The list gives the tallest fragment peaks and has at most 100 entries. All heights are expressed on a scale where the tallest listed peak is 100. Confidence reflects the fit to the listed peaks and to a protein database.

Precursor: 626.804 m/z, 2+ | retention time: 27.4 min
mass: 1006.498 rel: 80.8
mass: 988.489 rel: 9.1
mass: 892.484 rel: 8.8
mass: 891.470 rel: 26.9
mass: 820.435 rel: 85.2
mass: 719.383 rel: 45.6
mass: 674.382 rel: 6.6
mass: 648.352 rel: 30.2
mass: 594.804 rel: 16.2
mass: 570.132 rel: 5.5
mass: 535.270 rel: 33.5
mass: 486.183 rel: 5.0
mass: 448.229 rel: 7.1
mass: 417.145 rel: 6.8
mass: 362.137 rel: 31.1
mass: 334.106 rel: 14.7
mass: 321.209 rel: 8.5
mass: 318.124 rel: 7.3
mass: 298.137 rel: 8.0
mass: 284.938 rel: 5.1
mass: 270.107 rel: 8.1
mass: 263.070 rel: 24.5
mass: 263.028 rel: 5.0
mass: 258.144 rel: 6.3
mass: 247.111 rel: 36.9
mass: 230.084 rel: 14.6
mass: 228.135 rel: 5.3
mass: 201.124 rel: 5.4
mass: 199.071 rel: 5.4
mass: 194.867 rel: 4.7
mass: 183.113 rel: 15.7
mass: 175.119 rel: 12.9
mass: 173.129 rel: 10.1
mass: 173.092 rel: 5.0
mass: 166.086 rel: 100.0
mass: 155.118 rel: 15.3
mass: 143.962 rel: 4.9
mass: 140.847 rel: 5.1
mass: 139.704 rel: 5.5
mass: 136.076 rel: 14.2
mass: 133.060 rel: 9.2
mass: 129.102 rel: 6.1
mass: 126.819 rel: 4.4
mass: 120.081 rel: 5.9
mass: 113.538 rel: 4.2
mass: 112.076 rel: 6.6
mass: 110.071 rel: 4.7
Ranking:
1) VM[Oxidation]DATAISLC[Carbamidomethyl]R [secure]
PTMs: oxidation on M2 and carbamidomethylation on C10
Chemical formula: C50H89N15O18S2
Intensity explained: 64%
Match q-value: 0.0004
Marked peaks:
173.092 int(AT)
173.129 int(IS-CO)
175.119 y1
183.113 b2-CH4SO
201.124 int(IS)
247.111 b2
263.070 int(M[Oxidation]D)
298.137 b3-CH4SO
318.124 y2-NH3
334.106 int(M[Oxidation]DA)
362.137 b3
448.229 y3
535.270 y4
594.804 precursor-CH4SO^2
648.352 y5
719.383 y6
820.435 y7
891.470 y8
988.489 y9-H2O
1006.498 y9

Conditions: The protein sample was treated with trypsin for digestion. MS/MS on Q Exactive HF, fragmentation by HCD.